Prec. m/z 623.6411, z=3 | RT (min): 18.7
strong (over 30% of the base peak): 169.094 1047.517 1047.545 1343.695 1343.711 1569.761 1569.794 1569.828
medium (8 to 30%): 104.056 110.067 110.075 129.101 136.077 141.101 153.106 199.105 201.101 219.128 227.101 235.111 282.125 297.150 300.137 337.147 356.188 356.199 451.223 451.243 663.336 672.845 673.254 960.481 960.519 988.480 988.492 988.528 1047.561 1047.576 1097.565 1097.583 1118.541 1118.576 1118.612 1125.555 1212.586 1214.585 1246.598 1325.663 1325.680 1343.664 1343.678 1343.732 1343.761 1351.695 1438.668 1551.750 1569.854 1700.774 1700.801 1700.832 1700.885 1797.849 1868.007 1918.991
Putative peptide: APMPEPQAPGRYFAHSI
Assignment confidence: 90%
Mods: none
Monoisotopic mass: 1867.9039 Da
Precursor mass error: -1.3 ppm
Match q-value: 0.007
Order not shown by the fragments: P4-E5, P6-Q7, P9-A14, H15-I17
Annotation:
1569.794 → y14
1047.545 → y9
169.094 → b2
1700.832 → y15
282.125 → b3-18
1118.576 → y10
1343.678 → y12
136.077 → immonium Y
300.137 → b3
141.101 → a2
663.336 → y12-18^2+
1551.750 → y14-18
1325.680 → y12-18
1797.849 → y16
356.188 → y3

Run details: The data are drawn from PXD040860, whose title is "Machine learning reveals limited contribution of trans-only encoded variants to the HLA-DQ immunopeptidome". Origin (species): Homo sapiens. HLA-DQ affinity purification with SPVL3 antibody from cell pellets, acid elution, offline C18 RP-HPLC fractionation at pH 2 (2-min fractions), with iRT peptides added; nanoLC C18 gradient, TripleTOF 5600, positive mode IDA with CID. The sample: run type: fraction series; strain: IHW09072; material: HLA-homozygous B lymphoblastoid cells; medium: RPMI with 15% fetal bovine serum and sodium pyruvate; extract: HLA-DQ-bound peptides (SPVL3 antibody affinity eluate); fraction: RP-HPLC fraction 21. Keep in mind that nobody digested this sample with a protease before measuring it. The peptides were measured on TripleTOF 5600.